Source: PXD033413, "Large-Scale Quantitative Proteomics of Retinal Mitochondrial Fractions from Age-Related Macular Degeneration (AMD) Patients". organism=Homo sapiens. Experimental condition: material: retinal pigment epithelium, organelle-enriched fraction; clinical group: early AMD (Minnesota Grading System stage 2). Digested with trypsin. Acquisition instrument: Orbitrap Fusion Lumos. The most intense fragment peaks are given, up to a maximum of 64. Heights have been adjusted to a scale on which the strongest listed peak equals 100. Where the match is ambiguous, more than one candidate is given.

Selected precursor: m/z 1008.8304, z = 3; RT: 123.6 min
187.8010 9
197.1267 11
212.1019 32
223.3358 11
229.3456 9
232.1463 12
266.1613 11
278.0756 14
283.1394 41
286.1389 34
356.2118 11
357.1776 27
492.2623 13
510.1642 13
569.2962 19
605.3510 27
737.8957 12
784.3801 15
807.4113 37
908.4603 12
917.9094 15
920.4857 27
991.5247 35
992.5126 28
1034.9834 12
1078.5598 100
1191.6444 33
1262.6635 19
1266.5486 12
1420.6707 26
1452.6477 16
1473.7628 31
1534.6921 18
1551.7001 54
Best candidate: VADALT(+27.99)NAVAHVDDMPNALSALSDLHAHK
Probability correct: 35%
Could also be: something else, 65%
Identified fragments:
187.8010 9 none
197.1267 11 none
212.1019 32 int(PN)
223.3358 11 none
229.3456 9 none
232.1463 12 none
266.1613 11 y2-H2O
278.0756 14 none
283.1394 41 int(PNA)
286.1389 34 b3
356.2118 11 none
357.1776 27 b4
492.2623 13 y4
510.1642 13 none
569.2962 19 none
605.3510 27 y5
737.8957 12 none
784.3801 15 b8
807.4113 37 y7
908.4603 12 none
917.9094 15 none
920.4857 27 y8
991.5247 35 y9
992.5126 28 none
1034.9834 12 none
1078.5598 100 y10
1191.6444 33 y11
1262.6635 19 y12
1266.5486 12 none
1420.6707 26 b14
1452.6477 16 none
1473.7628 31 y14
1534.6921 18 b15-NH3
1551.7001 54 b15